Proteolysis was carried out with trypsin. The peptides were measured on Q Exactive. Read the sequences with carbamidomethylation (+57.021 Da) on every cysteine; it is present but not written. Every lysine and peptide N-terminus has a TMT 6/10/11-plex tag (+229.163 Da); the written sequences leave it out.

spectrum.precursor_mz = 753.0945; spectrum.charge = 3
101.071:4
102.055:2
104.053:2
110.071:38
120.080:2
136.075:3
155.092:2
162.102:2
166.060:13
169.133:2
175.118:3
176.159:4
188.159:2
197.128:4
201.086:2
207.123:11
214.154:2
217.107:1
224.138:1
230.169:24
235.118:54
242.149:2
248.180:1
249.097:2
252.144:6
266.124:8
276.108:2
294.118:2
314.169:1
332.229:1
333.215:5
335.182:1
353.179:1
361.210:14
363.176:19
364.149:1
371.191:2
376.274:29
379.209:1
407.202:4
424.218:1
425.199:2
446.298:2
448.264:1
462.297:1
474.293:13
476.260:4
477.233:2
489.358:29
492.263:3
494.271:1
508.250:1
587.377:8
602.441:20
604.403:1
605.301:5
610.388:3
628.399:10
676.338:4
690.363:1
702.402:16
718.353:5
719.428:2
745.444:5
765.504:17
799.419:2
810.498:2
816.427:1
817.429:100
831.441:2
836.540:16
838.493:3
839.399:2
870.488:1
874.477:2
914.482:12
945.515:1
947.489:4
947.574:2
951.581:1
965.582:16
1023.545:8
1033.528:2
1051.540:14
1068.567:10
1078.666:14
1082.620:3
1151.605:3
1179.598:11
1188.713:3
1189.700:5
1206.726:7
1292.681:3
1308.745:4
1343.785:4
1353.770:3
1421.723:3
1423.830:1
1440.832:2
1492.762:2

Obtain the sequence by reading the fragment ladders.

The precursor at m/z 753.0945 with charge 3+ has a neutral mass of 2256.262 Da.

y ladder, read from the C-terminal end, beginning with water plus a proton (19.018):
y1 376.274: +357.256 = K(+229.16)
y2 489.358: +113.084 = L/I
y3 602.441: +113.083 = L/I
y4 765.504: +163.063 = Y
y5 836.540: +71.036 = A
y6 965.582: +129.042 = E
y7 1078.666: +113.084 = L/I
y8 1206.726: +128.060 = Q
y9 1343.785: +137.059 = H
y10 1440.832: +97.047 = P
Delta mass, final y ion to intact peptide (MH+): 816.44 = a stretch of undetermined residues

b ions: N-terminus first, starting mass one proton (1.007):
b1 361.210: +360.203 = M with the terminal +229.16
b2 474.293: +113.083 = L/I
b3 587.377: +113.084 = L/I
b4 702.402: +115.025 = D
b5 817.429: +115.027 = D
b6 914.482: +97.053 = P
b7 1051.540: +137.058 = H
b8 1179.598: +128.058 = Q
b9 1292.681: +113.083 = L/I
b10 1421.723: +129.042 = E
b11 1492.762: +71.039 = A

matched_peptide = MLLDDPHQLEAYILK; calculated_mass = 2256.259 Da. Note that the steps do not separate L from I.

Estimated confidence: very high, 99%
Ion assignments: 101.071 Imm-Q, 102.055 Imm-E, 104.053 Imm-M, 110.071 Imm-H, 136.075 Imm-Y, 201.086 EA internal, 207.123 PH-CO internal, 214.154 QL-CO internal, 230.169 cleaved tag, 235.118 PH internal, 242.149 QL internal, 266.124 HQ internal, 314.169 LEA internal, 333.215 a(1)+, 353.179 QLE-H2O internal, 361.210 b(1)+, 363.176 PHQ internal, 364.149 EAY internal, 371.191 QLE internal, 376.274 y(1)+, 379.209 HQL internal, 446.298 a(2)+, 474.293 b(2)+, 476.260 PHQL internal, 477.233 LEAY internal, 489.358 y(2)+, 508.250 HQLE internal, 587.377 b(3)+, 602.441 y(3)+, 605.301 PHQLE internal, 676.338 PHQLEA internal, 702.402 b(4)+, 765.504 y(4)+, 799.419 b(5)-H2O+, 817.429 b(5)+, 836.540 y(5)+, 914.482 b(6)+, 947.574 y(6)-H2O+, 965.582 y(6)+, 1023.545 a(7)+, 1033.528 b(7)-H2O+, 1051.540 b(7)+, 1078.666 y(7)+, 1151.605 a(8)+, 1179.598 b(8)+, 1188.713 y(8)-H2O+, 1189.700 y(8)-NH3+, 1206.726 y(8)+, 1292.681 b(9)+, 1343.785 y(9)+, 1421.723 b(10)+, 1440.832 y(10)+, 1492.762 b(11)+